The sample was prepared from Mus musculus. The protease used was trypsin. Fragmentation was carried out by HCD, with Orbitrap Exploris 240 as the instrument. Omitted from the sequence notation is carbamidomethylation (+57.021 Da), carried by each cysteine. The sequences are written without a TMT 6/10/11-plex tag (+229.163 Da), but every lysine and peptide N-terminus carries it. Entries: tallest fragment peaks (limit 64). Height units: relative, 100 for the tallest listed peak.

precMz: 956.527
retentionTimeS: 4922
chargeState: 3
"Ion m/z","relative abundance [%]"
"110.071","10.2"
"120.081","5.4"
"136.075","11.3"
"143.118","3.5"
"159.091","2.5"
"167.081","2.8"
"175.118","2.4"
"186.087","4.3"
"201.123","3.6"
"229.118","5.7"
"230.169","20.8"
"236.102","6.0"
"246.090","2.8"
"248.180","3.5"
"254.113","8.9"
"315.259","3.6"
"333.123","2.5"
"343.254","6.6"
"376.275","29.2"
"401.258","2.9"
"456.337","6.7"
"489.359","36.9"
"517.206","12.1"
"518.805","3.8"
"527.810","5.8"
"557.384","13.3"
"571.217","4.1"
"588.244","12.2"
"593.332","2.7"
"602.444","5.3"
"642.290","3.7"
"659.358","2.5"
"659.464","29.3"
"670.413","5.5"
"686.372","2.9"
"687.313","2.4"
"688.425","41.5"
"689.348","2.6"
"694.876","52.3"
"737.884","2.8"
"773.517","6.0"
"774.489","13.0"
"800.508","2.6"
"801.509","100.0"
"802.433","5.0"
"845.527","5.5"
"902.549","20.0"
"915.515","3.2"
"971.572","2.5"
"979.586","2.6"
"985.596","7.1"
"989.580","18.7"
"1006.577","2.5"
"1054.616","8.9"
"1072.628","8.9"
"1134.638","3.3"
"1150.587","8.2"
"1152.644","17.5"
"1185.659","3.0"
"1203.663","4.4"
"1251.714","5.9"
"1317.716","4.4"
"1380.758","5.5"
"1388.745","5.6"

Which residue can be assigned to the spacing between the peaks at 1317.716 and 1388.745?
The residue mass of alanine (A) is 71.037, which matches the gap of 71.029.

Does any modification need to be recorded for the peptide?
Yes, this peptide has deamidation on N19.

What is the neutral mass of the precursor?
The value is 2866.559 Da, the product of (m/z − 1.00728) and 3.

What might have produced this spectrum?
IITMLPSSMNAVEVYSGAN(deam)GILK
Estimated probability: 99%
Could also be: none close

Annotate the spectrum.
136.075 Y immonium; 186.087 int. NA; 201.123 int. VE-28; 229.118 int. VE; 230.169 whole tag; 246.090 int. MN; 315.259 a(1); 333.123 int. SMN; 343.254 b(1); 376.275 y(1); 456.337 b(2); 489.359 y(2); 517.206 int. PSSMN; 557.384 b(3); 588.244 int. PSSMNA; 602.444 y(3); 659.464 y(4); 670.413 b(4)-18; 688.425 b(4); 773.517 a(5); 774.489 y(5); 801.509 b(5); 845.527 y(6); 902.549 y(7); 971.572 y(8)-18; 985.596 b(7); 989.580 y(8); 1054.616 b(8)-18; 1072.628 b(8); 1134.638 y(9)-18; 1152.644 y(9); 1185.659 b(9)-18; 1203.663 b(9); 1251.714 y(10); 1317.716 b(10); 1380.758 y(11); 1388.745 b(11)

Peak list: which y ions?
y1, y2, y3, y4, y5, y6, y7, y8, y9, y10 and y11.

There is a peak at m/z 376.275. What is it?
m/z 376.275 is due to y(1), that is, the last residue (K), charge 1+.